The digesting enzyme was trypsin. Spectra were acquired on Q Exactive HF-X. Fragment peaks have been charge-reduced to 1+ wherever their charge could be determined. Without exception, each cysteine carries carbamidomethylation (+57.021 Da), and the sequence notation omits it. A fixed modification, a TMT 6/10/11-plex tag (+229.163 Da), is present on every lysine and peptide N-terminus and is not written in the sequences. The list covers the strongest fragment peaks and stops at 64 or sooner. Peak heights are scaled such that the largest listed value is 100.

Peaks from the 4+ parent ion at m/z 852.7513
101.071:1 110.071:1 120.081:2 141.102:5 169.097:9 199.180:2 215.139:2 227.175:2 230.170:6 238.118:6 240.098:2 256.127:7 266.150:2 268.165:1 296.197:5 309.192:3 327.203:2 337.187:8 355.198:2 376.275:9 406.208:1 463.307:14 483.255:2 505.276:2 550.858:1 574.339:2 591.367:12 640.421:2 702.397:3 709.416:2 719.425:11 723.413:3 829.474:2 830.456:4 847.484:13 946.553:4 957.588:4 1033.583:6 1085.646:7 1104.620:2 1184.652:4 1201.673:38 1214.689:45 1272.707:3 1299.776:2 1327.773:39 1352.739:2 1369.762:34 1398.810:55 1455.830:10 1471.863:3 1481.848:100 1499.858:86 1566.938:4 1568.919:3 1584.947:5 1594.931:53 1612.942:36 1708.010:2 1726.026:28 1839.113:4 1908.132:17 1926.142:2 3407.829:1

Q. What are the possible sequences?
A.
1) NKNAAQELATLLLSLPAPASVQQQSK | 98%

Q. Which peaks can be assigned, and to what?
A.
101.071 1 immonium Q
110.071 1 ?
120.081 2 ?
141.102 5 PA-CO internal
169.097 9 PA internal
199.180 2 LL-CO internal
215.139 2 TL internal
227.175 2 LL internal
230.170 6 whole tag
238.118 6 PAS-H2O internal
240.098 2 ?
256.127 7 PAS internal
266.150 2 PAP internal
268.165 1 ?
296.197 5 ?
309.192 3 ?
327.203 2 ?
337.187 8 PAPA internal
355.198 2 PASV internal
376.275 9 y1
406.208 1 ?
463.307 14 y2
483.255 2 PASVQ internal
505.276 2 ?
550.858 1 ?
574.339 2 y3-NH3
591.367 12 y3
640.421 2 ?
702.397 3 y4-NH3
709.416 2 ?
719.425 11 y4
723.413 3 ?
829.474 2 y5-H2O
830.456 4 y5-NH3
847.484 13 y5
946.553 4 y6
957.588 4 b5
1033.583 6 y7
1085.646 7 b6
1104.620 2 y8
1184.652 4 y9-NH3
1201.673 38 y9
1214.689 45 b7
1272.707 3 y10
1299.776 2 a8
1327.773 39 b8
1352.739 2 y11-NH3
1369.762 34 y11
1398.810 55 b9
1455.830 10 ?
1471.863 3 a10
1481.848 100 b10-H2O
1499.858 86 b10
1566.938 4 ?
1568.919 3 ?
1584.947 5 a11
1594.931 53 b11-H2O
1612.942 36 b11
1708.010 2 b12-H2O
1726.026 28 b12
1839.113 4 b13
1908.132 17 b14-H2O
1926.142 2 b14
3407.829 1 ?

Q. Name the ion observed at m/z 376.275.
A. The ion observed at m/z 376.275 is y1. It represents the last residue (K), charge 1+.